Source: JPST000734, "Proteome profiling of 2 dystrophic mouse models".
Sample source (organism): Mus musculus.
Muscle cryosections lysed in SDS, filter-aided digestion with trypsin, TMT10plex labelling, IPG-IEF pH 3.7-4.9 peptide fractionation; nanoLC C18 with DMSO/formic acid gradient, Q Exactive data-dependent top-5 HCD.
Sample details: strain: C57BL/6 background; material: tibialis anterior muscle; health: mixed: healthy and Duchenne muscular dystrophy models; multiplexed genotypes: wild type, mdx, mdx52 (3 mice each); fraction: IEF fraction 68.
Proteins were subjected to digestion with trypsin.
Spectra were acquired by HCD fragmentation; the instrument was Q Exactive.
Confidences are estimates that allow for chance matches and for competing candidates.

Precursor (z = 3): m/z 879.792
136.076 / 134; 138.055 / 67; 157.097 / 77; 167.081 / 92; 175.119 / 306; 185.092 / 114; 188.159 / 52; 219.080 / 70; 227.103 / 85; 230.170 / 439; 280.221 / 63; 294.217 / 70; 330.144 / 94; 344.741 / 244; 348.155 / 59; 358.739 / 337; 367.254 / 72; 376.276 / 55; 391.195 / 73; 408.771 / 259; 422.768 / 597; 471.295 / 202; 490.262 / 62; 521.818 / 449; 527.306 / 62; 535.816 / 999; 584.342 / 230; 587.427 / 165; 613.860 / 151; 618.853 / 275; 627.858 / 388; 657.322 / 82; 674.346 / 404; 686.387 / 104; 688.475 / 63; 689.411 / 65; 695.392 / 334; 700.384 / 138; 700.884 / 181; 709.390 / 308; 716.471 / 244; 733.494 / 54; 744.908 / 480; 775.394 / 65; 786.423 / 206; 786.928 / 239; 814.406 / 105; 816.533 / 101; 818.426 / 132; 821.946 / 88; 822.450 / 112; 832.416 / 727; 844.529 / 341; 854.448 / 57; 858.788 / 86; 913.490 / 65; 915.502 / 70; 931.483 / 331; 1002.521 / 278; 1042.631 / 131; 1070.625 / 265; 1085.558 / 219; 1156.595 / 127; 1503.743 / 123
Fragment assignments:
- 175.119: y1 +R
- 391.195: y3 +SE
- 490.262: y4 +V
- 674.346: y6 +PS
- 775.394: y7 +T
- 832.416: y8 +G
- 931.483: y9 +V
- 1002.521: y10 +A
- 587.427: b1 +(tmt)-K(tmt)
- 294.217: b1²⁺
- 716.471: b2 +E
- 358.739: b2²⁺
- 844.529: b3 +Q
- 422.768: b3²⁺
- 471.295: b4²⁺ +P
- 1070.625: b5 +E
- 535.816: b5²⁺
- 584.342: b6²⁺ +P
- 627.858: b7²⁺ +S
- 709.390: b8²⁺ +Y
- 744.908: b9²⁺ +A
- 818.426: b10²⁺ +M(ox)
- 657.322: y6-NH3
- 814.406: y8-H2O
- 1085.558: y11-CH4SO
- 1156.595: y12-CH4SO
- 1503.743: y15-CH4SO
- 527.306: b5-NH3²⁺
- 618.853: b7-H2O²⁺
- 700.384: b8-H2O²⁺
- 688.475: a2
- 816.533: a3
- 1042.631: a5
- 157.097: internal-VG
- 167.081: internal-PS-H2O
- 185.092: internal-PS
- 219.080: internal-AM(ox)
- 227.103: internal-PE
- 330.144: internal-PSY-H2O
- 348.155: internal-PSY
- 136.076: imm. Y
- 230.170: intact tag
- 700.884: b8-H2O²⁺ iso1
Putative peptide: (tmt)-K(tmt)EQPEPSYAM(ox)AVGTPSVSER
Posterior probability: 99%
Modifications: a TMT 6/10/11-plex tag on the N-terminus, a TMT 6/10/11-plex tag on K1 and oxidation on M10
Chemical formula: C108[13C]8H187N27[15N]2O38S
Calculated mass: 2636.3522 Da
Backbone bonds with an ion: 17 of 19
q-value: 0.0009
Source protein: Paxillin (Pxn, A0A1D5RMM8)
Residues the ladder does not order: P15-S16, S18-E19